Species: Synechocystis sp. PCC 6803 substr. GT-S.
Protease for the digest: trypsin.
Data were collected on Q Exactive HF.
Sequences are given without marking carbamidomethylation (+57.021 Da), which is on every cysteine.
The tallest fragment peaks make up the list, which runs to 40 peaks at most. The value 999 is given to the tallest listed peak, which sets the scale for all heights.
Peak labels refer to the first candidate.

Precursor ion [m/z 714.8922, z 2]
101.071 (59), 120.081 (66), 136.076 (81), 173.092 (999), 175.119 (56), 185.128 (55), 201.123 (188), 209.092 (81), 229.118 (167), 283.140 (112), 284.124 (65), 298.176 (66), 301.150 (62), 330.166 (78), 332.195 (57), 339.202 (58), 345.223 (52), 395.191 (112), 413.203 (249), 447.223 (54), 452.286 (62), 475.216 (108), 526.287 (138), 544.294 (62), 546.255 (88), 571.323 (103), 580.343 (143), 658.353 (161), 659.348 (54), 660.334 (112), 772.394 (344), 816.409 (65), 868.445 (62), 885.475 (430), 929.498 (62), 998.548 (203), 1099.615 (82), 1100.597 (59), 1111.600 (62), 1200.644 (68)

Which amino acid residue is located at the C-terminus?
R, arginine.

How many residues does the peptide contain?
13 residues in total.

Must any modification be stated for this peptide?
Nope.

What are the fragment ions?
- y1, 175.119
- a2, 201.123
- b2, 229.118
- internal PEG, 284.124
- b3, 330.166
- y3, 345.223
- b4-H2O, 413.203
- b5-H2O, 526.287
- b5, 544.294
- y5, 571.323
- y6, 658.353
- y7, 772.394
- y8-NH3, 868.445
- y8, 885.475
- y9, 998.548
- y10, 1099.615
- y11, 1200.644

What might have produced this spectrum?
DITTLLNSPEGLR
Assignment confidence: very likely

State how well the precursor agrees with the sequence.
Against the calculated m/z of 714.8883, the error is +5.5 ppm.

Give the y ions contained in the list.
y1, y3, y5, y6, y7, y8, y9, y10 and y11.